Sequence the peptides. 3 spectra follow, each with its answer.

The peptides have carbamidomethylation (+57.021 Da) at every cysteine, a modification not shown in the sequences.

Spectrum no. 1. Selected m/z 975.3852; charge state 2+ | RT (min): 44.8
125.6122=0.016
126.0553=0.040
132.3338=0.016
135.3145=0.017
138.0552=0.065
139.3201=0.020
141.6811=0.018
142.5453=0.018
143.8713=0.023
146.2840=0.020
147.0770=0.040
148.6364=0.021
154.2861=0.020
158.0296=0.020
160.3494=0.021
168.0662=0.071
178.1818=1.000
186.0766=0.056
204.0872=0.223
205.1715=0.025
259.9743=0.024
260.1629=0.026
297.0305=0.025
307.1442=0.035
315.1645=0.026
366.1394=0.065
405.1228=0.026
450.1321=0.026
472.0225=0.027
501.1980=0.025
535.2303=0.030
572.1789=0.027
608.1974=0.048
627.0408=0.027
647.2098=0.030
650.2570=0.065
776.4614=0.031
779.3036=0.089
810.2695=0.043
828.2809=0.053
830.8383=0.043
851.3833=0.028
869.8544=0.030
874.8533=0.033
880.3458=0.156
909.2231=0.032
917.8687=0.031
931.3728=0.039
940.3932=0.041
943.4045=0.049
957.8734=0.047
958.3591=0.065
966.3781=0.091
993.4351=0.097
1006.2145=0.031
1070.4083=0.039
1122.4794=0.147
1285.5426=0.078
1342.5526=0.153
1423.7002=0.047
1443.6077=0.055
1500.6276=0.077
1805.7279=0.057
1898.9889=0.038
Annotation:
y7 880.3458
y11 1342.5526
y9 1122.4794
y8 993.4351
precursor-H2O++ 966.3781
y6 779.3036
y10 1285.5426
y13 1500.6276
y5 650.2570
y12 1443.6077
b8 828.2809
b6 608.1974
b8-H2O 810.2695
y14++ 830.8383
b10 1070.4083
y2 307.1442
y16++ 917.8687
y4 535.2303
b7-H2O 647.2098
b4 450.1321
Peptide candidates:
1. DSSCGTGYELTEDNNCK | 0.99
Calculated monoisotopic mass: 1948.7415 Da | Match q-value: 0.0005 | Protein's organism: Mus musculus | Order not fixed by the main ion series: C16-K17

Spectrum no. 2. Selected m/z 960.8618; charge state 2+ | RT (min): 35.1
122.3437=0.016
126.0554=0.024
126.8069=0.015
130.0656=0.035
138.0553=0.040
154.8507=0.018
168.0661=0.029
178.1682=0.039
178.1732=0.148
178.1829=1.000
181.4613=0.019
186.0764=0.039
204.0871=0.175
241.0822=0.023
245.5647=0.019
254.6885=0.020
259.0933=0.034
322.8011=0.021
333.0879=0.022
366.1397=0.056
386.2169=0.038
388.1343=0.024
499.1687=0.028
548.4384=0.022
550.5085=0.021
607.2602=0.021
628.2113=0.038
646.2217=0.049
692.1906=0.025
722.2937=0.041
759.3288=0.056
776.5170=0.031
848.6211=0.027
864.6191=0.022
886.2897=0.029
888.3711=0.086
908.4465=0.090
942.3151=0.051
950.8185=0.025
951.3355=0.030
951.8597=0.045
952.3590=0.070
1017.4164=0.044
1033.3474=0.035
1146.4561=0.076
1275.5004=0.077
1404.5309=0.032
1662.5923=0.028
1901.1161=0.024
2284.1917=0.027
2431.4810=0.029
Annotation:
y8 888.3711
y11 1275.5004
y10 1146.4561
precursor-H2O++ 13C 952.3590
y7 759.3288
b5 646.2217
precursor-H2O++ 951.8597
y9 1017.4164
y4 386.2169
b5-H2O 628.2113
b8 1033.3474
b2 259.0933
y12 1404.5309
b7-H2O 886.2897
b4-H2O 499.1687
b3 388.1343
b2-H2O 241.0822
Peptide candidates:
1. EEEEEEEEEEEDGGPR | 0.99
Calculated monoisotopic mass: 1919.7028 Da | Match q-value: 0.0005 | Protein's organism: Mus musculus | Order not fixed by the main ion series: E10-D12, G13-R16

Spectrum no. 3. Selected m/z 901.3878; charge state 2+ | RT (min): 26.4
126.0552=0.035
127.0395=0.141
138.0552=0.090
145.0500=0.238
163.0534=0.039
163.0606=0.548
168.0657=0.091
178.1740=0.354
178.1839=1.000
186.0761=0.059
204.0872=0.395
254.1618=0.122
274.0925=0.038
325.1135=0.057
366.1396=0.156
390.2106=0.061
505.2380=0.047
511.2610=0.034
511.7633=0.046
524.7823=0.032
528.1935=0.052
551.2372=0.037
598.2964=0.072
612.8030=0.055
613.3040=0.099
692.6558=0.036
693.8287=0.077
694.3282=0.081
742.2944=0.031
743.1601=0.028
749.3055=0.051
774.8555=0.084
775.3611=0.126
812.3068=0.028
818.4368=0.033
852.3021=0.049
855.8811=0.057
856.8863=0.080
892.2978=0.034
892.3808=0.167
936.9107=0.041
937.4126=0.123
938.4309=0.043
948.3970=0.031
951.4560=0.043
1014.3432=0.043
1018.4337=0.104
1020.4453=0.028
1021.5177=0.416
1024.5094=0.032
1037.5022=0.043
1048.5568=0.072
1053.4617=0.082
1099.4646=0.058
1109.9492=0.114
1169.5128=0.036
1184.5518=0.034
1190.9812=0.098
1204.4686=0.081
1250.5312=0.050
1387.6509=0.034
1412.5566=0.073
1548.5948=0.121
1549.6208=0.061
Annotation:
precursor-H2O++ 892.3808
b2 254.1618
y16 1548.5948
b11 1053.4617
y12 1204.4686
b14 1412.5566
b6 598.2964
y4 390.2106
y7 749.3055
y5 505.2380
b10 938.4309
Peptide candidates:
1. RPGATDGAPDDEDDGASR | 0.85
2. PRGATDGAPDDEDDGASR | 0.05
Calculated monoisotopic mass: 1800.7511 Da | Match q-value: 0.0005 | Order not fixed by the main ion series: R1-P2, G3-D6, G7-D10, E12-D13, G15-R18

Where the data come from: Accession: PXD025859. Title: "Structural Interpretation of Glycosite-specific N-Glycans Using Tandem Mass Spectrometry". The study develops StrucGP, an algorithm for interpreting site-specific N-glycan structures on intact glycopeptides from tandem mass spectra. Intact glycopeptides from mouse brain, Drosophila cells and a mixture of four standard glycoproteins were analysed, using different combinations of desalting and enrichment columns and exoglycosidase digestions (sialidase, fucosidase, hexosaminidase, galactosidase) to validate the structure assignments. Recorded for this sample: organism: Mus musculus; material: brain; treatment: fucosidase. Proteolysis: trypsin. Mass spectrometer Orbitrap Fusion Lumos, fragmentation HCD.